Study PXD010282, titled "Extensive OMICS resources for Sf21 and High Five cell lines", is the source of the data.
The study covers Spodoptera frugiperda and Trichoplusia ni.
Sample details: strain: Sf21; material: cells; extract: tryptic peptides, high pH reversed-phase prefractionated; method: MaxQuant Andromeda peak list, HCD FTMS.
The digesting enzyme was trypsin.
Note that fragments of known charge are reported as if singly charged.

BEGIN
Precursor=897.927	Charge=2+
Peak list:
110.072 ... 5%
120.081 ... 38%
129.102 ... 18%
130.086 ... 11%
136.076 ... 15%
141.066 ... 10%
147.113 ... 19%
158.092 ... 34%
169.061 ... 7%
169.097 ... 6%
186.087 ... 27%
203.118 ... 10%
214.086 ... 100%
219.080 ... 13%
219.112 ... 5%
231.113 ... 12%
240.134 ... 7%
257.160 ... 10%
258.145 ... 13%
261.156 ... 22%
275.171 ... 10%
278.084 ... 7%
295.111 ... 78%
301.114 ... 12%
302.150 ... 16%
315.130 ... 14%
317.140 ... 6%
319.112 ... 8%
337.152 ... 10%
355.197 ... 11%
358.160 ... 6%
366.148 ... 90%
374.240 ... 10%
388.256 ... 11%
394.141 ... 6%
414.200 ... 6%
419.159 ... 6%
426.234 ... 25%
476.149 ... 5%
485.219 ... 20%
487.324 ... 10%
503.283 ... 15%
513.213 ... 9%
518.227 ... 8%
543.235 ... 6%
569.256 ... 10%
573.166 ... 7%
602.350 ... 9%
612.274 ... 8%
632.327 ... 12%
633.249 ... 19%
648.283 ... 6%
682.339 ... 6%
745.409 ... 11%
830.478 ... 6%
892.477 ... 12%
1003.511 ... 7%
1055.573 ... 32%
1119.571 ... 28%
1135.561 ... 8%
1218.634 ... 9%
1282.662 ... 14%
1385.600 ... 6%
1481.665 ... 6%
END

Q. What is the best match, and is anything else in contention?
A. {"FM[Oxidation]AFYPSSM[Oxidation]VDILNK": "very likely, 85%", "FM[Oxidation]AFYPSSM[Oxidation]VDLLNK": "long shot, 15%"}
Mass alone cannot separate the I and L versions.

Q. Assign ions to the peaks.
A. F immonium = 120.081; y1-H2O = 129.102; y1-NH3 = 130.086; Y immonium = 136.076; y1 = 147.113; b2-CH4SO = 231.113; y2 = 261.156; b2 = 295.111; b3-CH4SO = 302.150; b3 = 366.148; y3 = 374.240; int PSSM[Oxidation] = 419.159; a4 = 485.219; y4 = 487.324; b4 = 513.213; int PSSM[Oxidation]V = 518.227; y5 = 602.350; y10-CH4SO = 1055.573; y10 = 1119.571; y11-CH4SO = 1218.634

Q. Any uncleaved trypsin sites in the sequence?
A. The peptide contains none.